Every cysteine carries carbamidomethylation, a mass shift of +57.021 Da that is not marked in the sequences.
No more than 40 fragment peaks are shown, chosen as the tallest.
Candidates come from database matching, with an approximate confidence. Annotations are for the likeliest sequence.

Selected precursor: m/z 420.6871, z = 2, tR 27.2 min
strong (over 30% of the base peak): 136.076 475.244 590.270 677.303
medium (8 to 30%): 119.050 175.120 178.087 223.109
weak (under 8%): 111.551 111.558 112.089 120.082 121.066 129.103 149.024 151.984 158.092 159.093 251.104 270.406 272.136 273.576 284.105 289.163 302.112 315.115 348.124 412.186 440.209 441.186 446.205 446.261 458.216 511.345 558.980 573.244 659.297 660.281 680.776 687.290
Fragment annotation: 175.120 is y1 +R; 289.163 is y2 +N; 475.244 is y3 +W; 590.270 is y4 +D; 677.303 is y5 +S; 251.104 is b2 +YS; 158.092 is y1-NH3; 272.136 is y2-NH3; 458.216 is y3-NH3; 573.244 is y4-NH3; 659.297 is y5-H2O; 660.281 is y5-NH3; 348.124 is b3-H2O; 223.109 is a2; 302.112 is internal-DW; 112.089 is immonium R-NH3; 136.076 is immonium Y; 159.093 is immonium W
Rank 1: YSDWNR [confident]
Calculated mass: 839.3562 Da; Order taken from the database: none

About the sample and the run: Source organism: Homo sapiens. The proteins underwent trypsin digestion. Fragmented by HCD.